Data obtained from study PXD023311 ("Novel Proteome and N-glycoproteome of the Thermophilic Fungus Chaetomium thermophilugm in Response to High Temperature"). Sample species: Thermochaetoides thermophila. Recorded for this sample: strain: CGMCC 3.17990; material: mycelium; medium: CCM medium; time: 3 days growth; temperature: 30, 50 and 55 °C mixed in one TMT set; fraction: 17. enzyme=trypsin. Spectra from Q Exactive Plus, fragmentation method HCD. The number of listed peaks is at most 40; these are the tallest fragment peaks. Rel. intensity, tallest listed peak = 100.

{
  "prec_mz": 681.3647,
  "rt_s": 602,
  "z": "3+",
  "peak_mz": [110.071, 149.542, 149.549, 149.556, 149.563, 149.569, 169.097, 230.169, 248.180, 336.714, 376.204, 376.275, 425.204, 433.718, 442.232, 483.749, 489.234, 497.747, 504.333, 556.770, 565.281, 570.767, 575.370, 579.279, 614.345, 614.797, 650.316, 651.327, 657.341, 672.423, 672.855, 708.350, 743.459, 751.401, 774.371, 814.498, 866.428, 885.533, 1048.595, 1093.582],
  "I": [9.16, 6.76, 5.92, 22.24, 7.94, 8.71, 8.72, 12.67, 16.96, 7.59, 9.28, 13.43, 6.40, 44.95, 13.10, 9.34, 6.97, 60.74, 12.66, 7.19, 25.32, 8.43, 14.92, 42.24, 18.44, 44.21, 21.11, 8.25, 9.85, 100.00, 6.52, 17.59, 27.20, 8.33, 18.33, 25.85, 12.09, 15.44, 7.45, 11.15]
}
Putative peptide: [+229.1629]-GNVNHDQYAAAPAQK[+229.1629] (99%)
Mods: a TMT 6/10/11-plex tag on the N-terminus and a TMT 6/10/11-plex tag on K15
Monoisotopic mass: 2041.0747 Da
Precursor mass error: -1.2 ppm
Bond coverage: 11 of 14
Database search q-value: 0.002
Protein match: Uncharacterized protein (CTHT_0025970, G0S697)
Precursor neutral mass: 2041.072 Da
Interpreted peaks: 110.071 immonium H; 169.097 int(AP); 230.169 whole tag; 336.714 y4++; 376.204 b5++; 376.275 y1; 425.204 b6-NH3++; 433.718 b6++; 489.234 b7-NH3++; 497.747 b7++; 504.333 y2; 570.767 b8-NH3++; 575.370 y3; 579.279 b8++; 614.345 b4; 614.797 b9++; 650.316 b10++; 672.423 y4; 743.459 y5; 751.401 b5; 814.498 y6; 866.428 b6; 885.533 y7; 1048.595 y8